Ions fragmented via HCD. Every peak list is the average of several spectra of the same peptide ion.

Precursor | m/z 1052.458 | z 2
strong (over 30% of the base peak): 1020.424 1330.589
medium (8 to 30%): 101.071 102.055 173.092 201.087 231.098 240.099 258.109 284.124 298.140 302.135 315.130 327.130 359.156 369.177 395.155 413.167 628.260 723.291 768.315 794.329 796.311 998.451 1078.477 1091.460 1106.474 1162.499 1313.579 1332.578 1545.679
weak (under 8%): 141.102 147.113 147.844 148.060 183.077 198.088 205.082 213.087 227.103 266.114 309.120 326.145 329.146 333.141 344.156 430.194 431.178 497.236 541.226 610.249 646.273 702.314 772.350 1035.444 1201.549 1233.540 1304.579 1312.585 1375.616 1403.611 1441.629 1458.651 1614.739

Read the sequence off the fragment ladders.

Since the precursor at m/z 1052.458 has charge 2+, its neutral mass is 2102.901 Da.

y series from the C-terminal end, starting value H2O + H+ (19.018):
y1 148.060: +129.042 = E
y2 205.082: +57.022 = G
y3 333.141: +128.059 = Q
y(n) 772.350: +439.209 = a gap, not read here
y(n) 1020.424: +248.074 = a gap, perhaps M(+15.99) + T
y(n) 1091.460: +71.036 = A
y(n) 1162.499: +71.039 = A
y(n) 1233.540: +71.041 = A
y(n) 1330.589: +97.049 = P
y(n) 1458.651: +128.062 = Q
y(n) 1545.679: +87.028 = S
Gap from the last y ion to MH+: 558.23 = a gap, not read here

Beginning at a proton (1.007), read the b ions from the N-terminus:
b2 201.087: +200.080 = a gap, perhaps A + E, or C + P
b3 302.135: +101.048 = T
b4 431.178: +129.043 = E
b6 646.273: +215.095 = a gap, perhaps N + T, or Q + S
b(n) 1332.578: +686.305 = a gap, not read here
b(n) 1403.611: +71.033 = A

Between the cleavages of b 431.178 and y 1545.679, by the precursor mass: 128.06 = Q
Between the cleavages of b 1403.611 and y 333.141, by the precursor mass: 368.16 = a gap, not read here

So far the sequence reads [gap 200.080]TEQSQPAAA[gap 248.074]A[gap 368.16]QGE, with masses in place of the unread parts.

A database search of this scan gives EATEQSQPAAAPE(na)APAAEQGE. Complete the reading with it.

200.080 Da is EA, whose residues add up to 200.080.
248.074 Da is PE(na), whose residues add up to 248.077.
368.16 Da is PAAE, whose residues add up to 368.170.
The peptide's calculated mass is 2102.900 Da.

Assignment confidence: 99%
What each peak is: 101.071 imm Q | 102.055 a1 | 148.060 y1 | 173.092 a2 | 183.077 b2-H2O | 201.087 b2 | 205.082 y2 | 213.087 internal-TE-H2O | 231.098 internal-TE | 240.099 internal-EQ-H2O | 258.109 internal-EQ | 284.124 b3-H2O | 302.135 b3 | 315.130 y3-H2O | 326.145 internal-QSQ-H2O | 329.146 internal-AEQ | 333.141 y3 | 344.156 internal-QSQ | 359.156 internal-TEQ | 369.177 internal-PAAE | 413.167 b4-H2O | 430.194 internal-ATEQ | 431.178 b4 | 497.236 internal-PAAEQ | 541.226 b5-H2O | 628.260 b6-H2O | 646.273 b6 | 772.350 y8 | 1020.424 y10 | 1091.460 y11 | 1162.499 y12 | 1233.540 y13 | 1304.579 a13 | 1312.585 y14-H2O | 1313.579 y14-H2O 13C | 1330.589 y14 | 1332.578 b13 | 1375.616 a14 | 1403.611 b14 | 1441.629 y15-NH3 | 1458.651 y15 | 1545.679 y16